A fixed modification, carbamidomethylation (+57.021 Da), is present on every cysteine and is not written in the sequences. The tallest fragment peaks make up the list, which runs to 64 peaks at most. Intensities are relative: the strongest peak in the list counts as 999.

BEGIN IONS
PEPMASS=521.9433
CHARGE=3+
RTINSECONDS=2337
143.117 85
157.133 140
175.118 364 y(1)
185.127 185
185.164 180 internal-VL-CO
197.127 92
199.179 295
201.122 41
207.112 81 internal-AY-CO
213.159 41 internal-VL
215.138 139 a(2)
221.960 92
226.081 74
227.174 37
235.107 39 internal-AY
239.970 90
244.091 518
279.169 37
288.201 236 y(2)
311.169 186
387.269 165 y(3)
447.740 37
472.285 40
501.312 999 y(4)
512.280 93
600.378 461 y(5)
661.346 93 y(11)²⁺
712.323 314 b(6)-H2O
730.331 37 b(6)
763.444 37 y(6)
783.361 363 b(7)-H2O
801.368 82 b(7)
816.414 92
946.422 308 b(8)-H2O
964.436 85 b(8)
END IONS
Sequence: EITRDDAYVNVLR
Est. probability: 0.99
Close rivals: none found
Calculated monoisotopic mass: 1562.8053 Da; Backbone bonds with an ion: 8 of 12; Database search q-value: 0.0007; Neutral mass: 1562.808 Da; Order taken from the database: E1-I2, T3-D6

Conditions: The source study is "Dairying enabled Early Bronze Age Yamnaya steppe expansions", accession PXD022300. Sample conditions: organism: Homo sapiens; material: dental calculus (ancient). Proteins were cut into peptides with trypsin. Spectra were acquired on Q Exactive HF.